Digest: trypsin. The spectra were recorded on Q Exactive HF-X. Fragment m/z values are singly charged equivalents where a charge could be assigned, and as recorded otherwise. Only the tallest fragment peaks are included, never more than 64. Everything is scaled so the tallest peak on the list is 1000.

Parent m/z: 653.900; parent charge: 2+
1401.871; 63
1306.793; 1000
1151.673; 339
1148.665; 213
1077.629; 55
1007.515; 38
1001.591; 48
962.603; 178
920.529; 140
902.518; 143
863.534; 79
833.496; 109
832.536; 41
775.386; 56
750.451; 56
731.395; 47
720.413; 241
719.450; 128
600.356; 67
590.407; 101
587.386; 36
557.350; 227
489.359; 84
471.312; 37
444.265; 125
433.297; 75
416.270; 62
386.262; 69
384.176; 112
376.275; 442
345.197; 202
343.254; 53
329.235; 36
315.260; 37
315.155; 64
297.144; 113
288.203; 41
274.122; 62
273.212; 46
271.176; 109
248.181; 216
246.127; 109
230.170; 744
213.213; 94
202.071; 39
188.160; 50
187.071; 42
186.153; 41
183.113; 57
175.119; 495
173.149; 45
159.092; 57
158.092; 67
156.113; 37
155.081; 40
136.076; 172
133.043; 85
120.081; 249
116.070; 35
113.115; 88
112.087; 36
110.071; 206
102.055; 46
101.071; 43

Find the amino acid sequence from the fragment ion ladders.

The precursor has m/z 653.900 and charge 2+, which gives a neutral mass of 1305.785 Da.

Starting from water plus a proton (19.018), the y series reads from the C-terminus:
y1 175.119: +156.101 = R
y2 288.203: +113.084 = L/I
y(n) 587.386: +299.183 = a gap that fits L/I + W (order open)
y(n) 750.451: +163.065 = Y
y(n) 863.534: +113.083 = L/I
y(n) 962.603: +99.069 = V
Beyond the last y ion, up to the whole peptide (MH+): 344.19 = D with the terminal +229.16

b-ion ladder, read starting at the N-terminus, from a single proton (1.007):
b1 345.197: +344.190 = D with the terminal +229.16
b2 444.265: +99.068 = V
b3 557.350: +113.085 = L/I
b4 720.413: +163.063 = Y
b5 833.496: +113.083 = L/I
b6 920.529: +87.033 = S
Remainder from the last b ion to MH+ minus water: 368.25 = a gap that this step does not resolve

From b 920.529, y 288.203 and the neutral mass: 99.07 = V

The peptide that matches is [TMT6plex]-DVLYLSVIR, with a calculated mass of 1305.786 Da. Caveat: nothing in these steps tells L from I.

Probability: 99%
Fragment ions:
mz,ion
112.087,imm R-NH3
136.076,imm Y
158.092,y1-NH3+
175.119,y1+
230.170,whole tag
271.176,y2-NH3+
288.203,y2+
345.197,b1+
416.270,a2+
444.265,b2+
557.350,b3+
587.386,y5+
720.413,b4+
750.451,y6+
833.496,b5+
863.534,y7+
902.518,b6-H2O+
920.529,b6+
962.603,y8+
1001.591,b7-H2O+
1306.793,precursor+